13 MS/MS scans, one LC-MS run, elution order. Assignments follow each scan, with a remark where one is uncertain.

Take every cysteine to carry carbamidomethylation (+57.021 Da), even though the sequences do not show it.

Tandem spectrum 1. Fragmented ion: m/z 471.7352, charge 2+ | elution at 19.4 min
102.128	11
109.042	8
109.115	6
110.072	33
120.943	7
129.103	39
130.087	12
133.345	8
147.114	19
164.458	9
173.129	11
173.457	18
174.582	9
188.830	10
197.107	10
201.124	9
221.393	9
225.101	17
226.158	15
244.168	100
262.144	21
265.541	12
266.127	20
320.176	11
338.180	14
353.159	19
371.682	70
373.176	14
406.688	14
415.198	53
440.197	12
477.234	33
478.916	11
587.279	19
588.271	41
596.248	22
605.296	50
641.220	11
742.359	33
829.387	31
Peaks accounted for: 147.114 -> y1; 262.144 -> y2; 477.234 -> y4; 605.296 -> y5; 742.359 -> y6; 371.682 -> y6 2+; 829.387 -> y7; 415.198 -> y7 2+; 201.124 -> b2; 338.180 -> b3; 129.103 -> y1-H2O; 130.087 -> y1-NH3; 373.176 -> y3-NH3; 587.279 -> y5-H2O; 588.271 -> y5-NH3; 406.688 -> y7-NH3 2+; 320.176 -> b3-H2O; 173.129 -> a2; 197.107 -> internal-SH-CO; 225.101 -> internal-SH; 266.127 -> internal-HQ; 353.159 -> internal-SHQ; 110.072 -> Imm-H
What it could be:
* ISHQSQDK: 0.99
Modified residues: none; Calculated monoisotopic mass: 941.4567 Da; Precursor mass error: -0.9 ppm; Bond coverage: 6 of 7; Protein: 14 kDa phosphohistidine phosphatase (PHPT1, Q9NRX4); Position in protein: 79-86; Measured neutral mass: 941.456 Da

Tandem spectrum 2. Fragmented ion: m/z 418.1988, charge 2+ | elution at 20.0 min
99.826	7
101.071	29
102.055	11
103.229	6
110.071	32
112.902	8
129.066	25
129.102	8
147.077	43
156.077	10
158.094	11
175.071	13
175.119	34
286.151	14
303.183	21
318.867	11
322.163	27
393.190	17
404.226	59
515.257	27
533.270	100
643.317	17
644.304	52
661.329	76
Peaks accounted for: 175.119 -> y1; 303.183 -> y2; 404.226 -> y3; 533.270 -> y4; 661.329 -> y5; 175.071 -> b2; 158.094 -> y1-NH3; 286.151 -> y2-NH3; 515.257 -> y4-H2O; 643.317 -> y5-H2O; 644.304 -> y5-NH3; 322.163 -> y5-H2O 2+; 147.077 -> a2; 101.071 -> Imm-Q; 102.055 -> Imm-E
What it could be:
* SSQETQR: 0.99
Modified residues: none; Calculated monoisotopic mass: 834.3832 Da; Precursor mass error: -0.1 ppm; Bond coverage: 5 of 6; Protein: Perilipin-2 (PLIN2, Q99541); Position in protein: 425-431; Measured neutral mass: 834.383 Da

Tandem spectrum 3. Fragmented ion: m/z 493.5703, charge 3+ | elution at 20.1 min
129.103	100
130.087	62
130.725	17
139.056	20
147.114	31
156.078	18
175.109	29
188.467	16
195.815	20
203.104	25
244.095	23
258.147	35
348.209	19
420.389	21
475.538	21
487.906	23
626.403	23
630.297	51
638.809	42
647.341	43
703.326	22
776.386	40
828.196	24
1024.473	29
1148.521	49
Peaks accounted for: 147.114 -> y1; 647.341 -> y5; 776.386 -> y6; 1148.521 -> y9; 638.809 -> y10 2+; 203.104 -> b2; 703.326 -> b6; 129.103 -> y1-H2O; 130.087 -> y1-NH3; 258.147 -> y2-H2O; 630.297 -> y10-NH3 2+; 175.109 -> a2; 244.095 -> internal-NE
What it could be:
* TTKNEEENEKEK: 0.90
Modified residues: none; Calculated monoisotopic mass: 1477.6896 Da; Precursor mass error: -0.4 ppm; Bond coverage: 5 of 11; Protein: Proteasome adapter and scaffold protein ECM29 (ECPAS, Q5VYK3); Position in protein: 1674-1685; Measured neutral mass: 1477.689 Da

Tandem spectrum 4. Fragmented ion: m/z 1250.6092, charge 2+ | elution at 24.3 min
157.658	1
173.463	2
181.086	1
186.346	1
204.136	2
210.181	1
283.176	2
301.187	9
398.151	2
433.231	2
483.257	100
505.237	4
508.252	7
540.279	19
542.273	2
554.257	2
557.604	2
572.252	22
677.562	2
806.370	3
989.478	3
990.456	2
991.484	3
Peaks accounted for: 483.257 -> b5; 540.279 -> b6; 989.478 -> b10
What it could be:
* GQLPSGSSQFPHGQKGQHYFGQK: 0.45
* none of these: 0.55
Measured neutral mass: 2499.204 Da

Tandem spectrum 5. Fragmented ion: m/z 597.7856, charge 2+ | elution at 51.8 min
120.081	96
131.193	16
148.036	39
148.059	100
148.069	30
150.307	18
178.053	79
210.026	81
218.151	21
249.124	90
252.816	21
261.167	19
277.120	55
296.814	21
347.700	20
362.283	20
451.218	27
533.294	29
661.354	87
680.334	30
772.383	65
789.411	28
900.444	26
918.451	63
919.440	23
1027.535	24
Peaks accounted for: 218.151 -> y2; 533.294 -> y5; 661.354 -> y7; 789.411 -> y8; 918.451 -> y9; 277.120 -> b2; 772.383 -> y8-NH3; 900.444 -> y9-H2O; 451.218 -> y9-NH3 2+; 249.124 -> a2; 120.081 -> Imm-F
What it could be:
* FEEQGASDLAK: 0.99
Modified residues: none; Calculated monoisotopic mass: 1193.5564 Da; Precursor mass error: +0.2 ppm; Bond coverage: 5 of 10; Protein: Elongation factor-like GTPase 1 (EFL1, Q7Z2Z2); Position in protein: 902-912; Measured neutral mass: 1193.557 Da

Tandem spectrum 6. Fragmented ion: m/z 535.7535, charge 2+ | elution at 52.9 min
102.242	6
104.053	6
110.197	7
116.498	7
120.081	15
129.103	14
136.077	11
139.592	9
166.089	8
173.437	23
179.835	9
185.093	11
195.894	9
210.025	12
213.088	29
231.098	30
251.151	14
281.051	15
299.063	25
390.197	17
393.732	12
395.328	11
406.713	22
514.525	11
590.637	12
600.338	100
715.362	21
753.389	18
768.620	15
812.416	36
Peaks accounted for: 390.197 -> y3; 600.338 -> y5; 715.362 -> y6; 812.416 -> y7; 406.713 -> y7 2+; 129.103 -> y1-H2O; 231.098 -> a2; 185.093 -> internal-PD-CO; 213.088 -> internal-PD
What it could be:
* EEPDPLQDK: 0.99
Modified residues: none; Calculated monoisotopic mass: 1069.4928 Da; Precursor mass error: -0.3 ppm; Bond coverage: 4 of 8; Protein: Protein FAM210A (FAM210A, Q96ND0); Position in protein: 110-118; Measured neutral mass: 1069.492 Da

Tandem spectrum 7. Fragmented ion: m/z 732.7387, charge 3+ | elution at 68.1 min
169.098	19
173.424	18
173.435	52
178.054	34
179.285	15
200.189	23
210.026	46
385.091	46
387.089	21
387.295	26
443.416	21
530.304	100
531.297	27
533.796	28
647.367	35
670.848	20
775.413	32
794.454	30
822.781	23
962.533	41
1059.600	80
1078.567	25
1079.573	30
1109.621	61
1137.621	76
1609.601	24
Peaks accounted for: 794.454 -> y8; 1059.600 -> y11; 530.304 -> y11 2+; 647.367 -> b7; 533.796 -> b12 2+; 1137.621 -> b13; 1109.621 -> a13; 169.098 -> internal-PA
What it could be:
* RPAAPPGPPGPAAPPAPSPAAPVR: 0.60
* none of these: 0.40
Measured neutral mass: 2195.194 Da

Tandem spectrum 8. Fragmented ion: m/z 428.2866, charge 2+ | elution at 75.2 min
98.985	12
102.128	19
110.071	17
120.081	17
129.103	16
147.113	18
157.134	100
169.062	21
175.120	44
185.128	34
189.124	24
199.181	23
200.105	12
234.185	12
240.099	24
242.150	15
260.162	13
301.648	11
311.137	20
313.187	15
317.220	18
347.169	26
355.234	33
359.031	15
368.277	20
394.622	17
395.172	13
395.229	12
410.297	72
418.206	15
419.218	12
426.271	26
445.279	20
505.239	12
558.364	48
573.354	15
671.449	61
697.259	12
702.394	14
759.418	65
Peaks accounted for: 147.113 -> y1; 317.220 -> y3; 445.279 -> y4; 558.364 -> y5; 671.449 -> y6; 185.128 -> b2; 129.103 -> y1-H2O; 157.134 -> a2; 313.187 -> internal-IQA; 355.234 -> internal-LIQ; 426.271 -> internal-LIQA
What it could be:
* ALLIQAVK: 0.85
* none of these: 0.15
Modified residues: none; Calculated monoisotopic mass: 854.5589 Da; Precursor mass error: -0.3 ppm; Bond coverage: 5 of 7; Protein: Tumor protein p63-regulated gene 1-like protein (TPRG1L, Q5T0D9); Position in protein: 214-221; Measured neutral mass: 854.559 Da

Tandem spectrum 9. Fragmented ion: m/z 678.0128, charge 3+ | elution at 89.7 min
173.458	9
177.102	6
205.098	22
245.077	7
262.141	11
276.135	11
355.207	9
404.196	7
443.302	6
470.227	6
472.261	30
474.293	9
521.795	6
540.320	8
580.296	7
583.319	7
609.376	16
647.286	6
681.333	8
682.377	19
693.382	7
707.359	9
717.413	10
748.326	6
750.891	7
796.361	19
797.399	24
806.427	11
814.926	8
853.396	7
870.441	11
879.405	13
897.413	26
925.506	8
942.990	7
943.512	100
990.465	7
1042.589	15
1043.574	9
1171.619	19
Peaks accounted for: 262.141 -> y2; 474.293 -> y4; 717.413 -> y6; 943.512 -> y8; 472.261 -> y8 2+; 1042.589 -> y9; 521.795 -> y9 2+; 1171.619 -> y10; 693.382 -> y12 2+; 750.891 -> y13 2+; 814.926 -> y14 2+; 942.990 -> y17 2+; 205.098 -> b2; 276.135 -> b3; 404.196 -> b4; 647.286 -> b6; 748.326 -> b7; 990.465 -> b9; 925.506 -> y8-H2O; 870.441 -> y15-NH3 2+; 177.102 -> a2; 470.227 -> internal-PEKD; 682.377 -> internal-PEKDLV
What it could be:
* FGAQQDTIEVPEKDLVDK: 0.99
Modified residues: none; Calculated monoisotopic mass: 2031.0161 Da; Precursor mass error: +0.3 ppm; Bond coverage: 13 of 17; Protein: DNA replication licensing factor MCM2 (MCM2, P49736); Position in protein: 851-868; Measured neutral mass: 2031.017 Da

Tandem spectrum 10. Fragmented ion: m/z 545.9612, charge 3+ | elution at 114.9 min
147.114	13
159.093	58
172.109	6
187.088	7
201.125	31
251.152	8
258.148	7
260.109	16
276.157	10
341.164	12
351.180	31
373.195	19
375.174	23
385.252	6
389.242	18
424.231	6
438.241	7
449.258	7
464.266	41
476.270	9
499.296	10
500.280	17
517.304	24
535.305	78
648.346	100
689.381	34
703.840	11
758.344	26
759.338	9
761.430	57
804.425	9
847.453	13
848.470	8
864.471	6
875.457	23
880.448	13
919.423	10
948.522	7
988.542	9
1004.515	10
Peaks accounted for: 147.114 -> y1; 276.157 -> y2; 389.242 -> y3; 517.304 -> y4; 648.346 -> y5; 761.430 -> y6; 351.180 -> b3; 464.266 -> b4; 535.305 -> b5; 689.381 -> b7; 875.457 -> b8; 438.241 -> b8 2+; 988.542 -> b9; 258.148 -> y2-H2O; 499.296 -> y4-H2O; 500.280 -> y4-NH3; 251.152 -> internal-HL; 260.109 -> internal-MQ; 341.164 -> internal-PGW; 373.195 -> internal-LMQ; 159.093 -> Imm-W
What it could be:
* NVHLAPGWLMQLEK: 0.99
Modified residues: none; Calculated monoisotopic mass: 1634.8603 Da; Precursor mass error: +0.9 ppm; Bond coverage: 10 of 13; Protein: Cytoplasmic dynein 1 heavy chain 1 (DYNC1H1, Q14204); Position in protein: 4098-4111; Measured neutral mass: 1634.862 Da

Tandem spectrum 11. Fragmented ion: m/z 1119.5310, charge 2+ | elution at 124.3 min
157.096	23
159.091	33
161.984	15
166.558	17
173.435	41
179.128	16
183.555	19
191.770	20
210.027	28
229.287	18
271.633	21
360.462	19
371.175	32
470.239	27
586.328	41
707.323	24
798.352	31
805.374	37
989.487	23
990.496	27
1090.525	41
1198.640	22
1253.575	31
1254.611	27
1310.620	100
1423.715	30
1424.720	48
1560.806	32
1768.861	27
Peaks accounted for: 805.374 -> y7; 989.487 -> y9; 1090.525 -> y10; 1310.620 -> y12; 1423.715 -> y13; 371.175 -> b3; 470.239 -> b4; 157.096 -> a2; 159.091 -> Imm-W; 990.496 -> y9 iso1; 1424.720 -> y13 iso1
What it could be:
* SPWVESEIGYTALSETESPR: 0.90
Modified residues: none; Calculated monoisotopic mass: 2237.0488 Da; Precursor mass error: -0.6 ppm; Bond coverage: 7 of 19; Protein: Sulfotransferase 2A1 (SULT2A1, Q06520); Position in protein: 75-94; Measured neutral mass: 2237.047 Da

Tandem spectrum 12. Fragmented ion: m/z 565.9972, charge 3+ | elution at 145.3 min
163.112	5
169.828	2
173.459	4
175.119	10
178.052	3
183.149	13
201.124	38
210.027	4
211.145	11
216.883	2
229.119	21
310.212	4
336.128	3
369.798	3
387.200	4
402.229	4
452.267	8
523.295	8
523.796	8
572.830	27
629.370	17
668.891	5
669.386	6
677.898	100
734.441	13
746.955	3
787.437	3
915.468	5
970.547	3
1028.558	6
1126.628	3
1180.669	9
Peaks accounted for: 175.119 -> y1; 387.200 -> y3; 402.229 -> y6 2+; 523.295 -> y8 2+; 572.830 -> y9 2+; 629.370 -> y10 2+; 677.898 -> y11 2+; 452.267 -> y11 3+; 734.441 -> y12 2+; 229.119 -> b2; 915.468 -> y7-NH3; 1028.558 -> y8-NH3; 1126.628 -> y9-H2O; 668.891 -> y11-H2O 2+; 669.386 -> y11-NH3 2+; 201.124 -> a2; 183.149 -> internal-IP-CO; 211.145 -> internal-IP; 310.212 -> internal-PLV; 523.796 -> y8 2+ iso1
What it could be:
* DIIPLVLEFLRPDR: 0.99
Modified residues: none; Calculated monoisotopic mass: 1694.9719 Da; Precursor mass error: -1.3 ppm; Bond coverage: 8 of 13; Protein: Proteasome activator complex subunit 4 (PSME4, Q14997); Position in protein: 1003-1016; Measured neutral mass: 1694.970 Da

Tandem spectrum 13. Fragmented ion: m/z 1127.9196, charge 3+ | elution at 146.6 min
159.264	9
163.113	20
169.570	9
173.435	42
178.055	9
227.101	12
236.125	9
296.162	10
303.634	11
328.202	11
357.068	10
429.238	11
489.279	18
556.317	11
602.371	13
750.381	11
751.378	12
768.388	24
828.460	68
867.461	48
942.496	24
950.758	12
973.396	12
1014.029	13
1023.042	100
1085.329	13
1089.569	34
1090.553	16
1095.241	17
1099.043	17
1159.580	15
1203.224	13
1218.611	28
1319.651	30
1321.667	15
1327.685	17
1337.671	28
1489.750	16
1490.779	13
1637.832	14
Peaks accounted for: 489.279 -> y4; 602.371 -> y5; 828.460 -> y7; 942.496 -> y8; 1089.569 -> y9; 1218.611 -> y10; 1319.651 -> y11; 1489.750 -> y13; 1023.042 -> y18 2+; 768.388 -> b8; 867.461 -> b9; 1337.671 -> b13; 1014.029 -> y18-H2O 2+; 750.381 -> b8-H2O; 227.101 -> internal-PE; 296.162 -> internal-PPT; 556.317 -> internal-PPTLF
What it could be:
* GPNLVESAVPEMIPPTLFGLTEFNPEIQVSR: 0.90
Modified residues: none; Calculated monoisotopic mass: 3380.7326 Da; Precursor mass error: +1.3 ppm; Bond coverage: 11 of 30; Protein: RCC1-like G exchanging factor-like protein (RCC1L, Q96I51); Position in protein: 368-398; Measured neutral mass: 3380.737 Da

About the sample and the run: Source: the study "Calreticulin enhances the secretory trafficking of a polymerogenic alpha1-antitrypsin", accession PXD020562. The biological material was derived from Homo sapiens. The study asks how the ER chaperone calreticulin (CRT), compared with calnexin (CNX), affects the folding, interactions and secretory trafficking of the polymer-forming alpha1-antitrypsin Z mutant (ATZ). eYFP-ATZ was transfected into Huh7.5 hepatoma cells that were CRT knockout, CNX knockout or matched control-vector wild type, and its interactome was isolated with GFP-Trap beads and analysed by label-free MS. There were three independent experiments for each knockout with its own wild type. GFP-Trap pull-down of eYFP-ATZ from cross-linked Huh7.5 lysates; on-bead reduction, alkylation (chloroacetamide) and trypsin digestion; C18 desalting; nanoLC (PepMap C18 50 cm, 180 min) with DDA CID on Orbitrap Fusion or Q Exactive HF. The digestion used trypsin. The data were collected using HCD fragmentation.